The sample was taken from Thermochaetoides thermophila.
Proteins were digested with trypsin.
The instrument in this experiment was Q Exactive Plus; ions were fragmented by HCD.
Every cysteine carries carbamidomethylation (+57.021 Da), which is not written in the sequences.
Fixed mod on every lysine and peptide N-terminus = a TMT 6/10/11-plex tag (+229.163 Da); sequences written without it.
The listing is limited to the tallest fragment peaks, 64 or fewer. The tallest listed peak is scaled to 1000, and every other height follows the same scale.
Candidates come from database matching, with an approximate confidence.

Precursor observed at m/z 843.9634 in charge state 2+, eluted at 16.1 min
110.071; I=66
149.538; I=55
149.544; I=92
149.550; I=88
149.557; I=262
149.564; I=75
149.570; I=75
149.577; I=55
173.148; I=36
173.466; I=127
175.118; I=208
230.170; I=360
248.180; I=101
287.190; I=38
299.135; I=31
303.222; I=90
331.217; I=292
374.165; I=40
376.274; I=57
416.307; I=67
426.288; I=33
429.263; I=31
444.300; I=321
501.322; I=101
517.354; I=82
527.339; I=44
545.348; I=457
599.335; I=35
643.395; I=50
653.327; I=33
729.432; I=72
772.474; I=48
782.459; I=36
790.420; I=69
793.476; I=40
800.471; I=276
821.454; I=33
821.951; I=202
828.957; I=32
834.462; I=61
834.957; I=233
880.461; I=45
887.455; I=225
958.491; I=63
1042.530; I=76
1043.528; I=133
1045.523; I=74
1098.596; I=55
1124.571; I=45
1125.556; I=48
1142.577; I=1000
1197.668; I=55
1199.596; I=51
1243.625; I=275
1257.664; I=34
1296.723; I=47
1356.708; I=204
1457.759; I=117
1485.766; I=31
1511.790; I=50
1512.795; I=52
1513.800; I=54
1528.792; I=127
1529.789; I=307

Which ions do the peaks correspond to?
175.118 [y1] | 230.170 [cleaved tag] | 299.135 [internal PSN] | 303.222 [a1] | 331.217 [b1] | 374.165 [y3-NH3] | 416.307 [a2] | 426.288 [b2-H2O] | 444.300 [b2] | 517.354 [a3] | 527.339 [b3-H2O] | 545.348 [b3] | 729.432 [b5] | 772.474 [a6] | 782.459 [b6-H2O] | 800.471 [b6] | 834.957 [precursor-H2O²⁺] | 887.455 [y8] | 958.491 [y9] | 1045.523 [y10] | 1098.596 [b9] | 1124.571 [y11-H2O] | 1125.556 [y11-NH3] | 1142.577 [y11] | 1197.668 [b10] | 1243.625 [y12] | 1296.723 [b11] | 1356.708 [y13] | 1512.795 [b13] | 1513.800 [b13 isotope]

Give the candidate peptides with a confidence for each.
1. TLTPSAPSNVVSER 0.99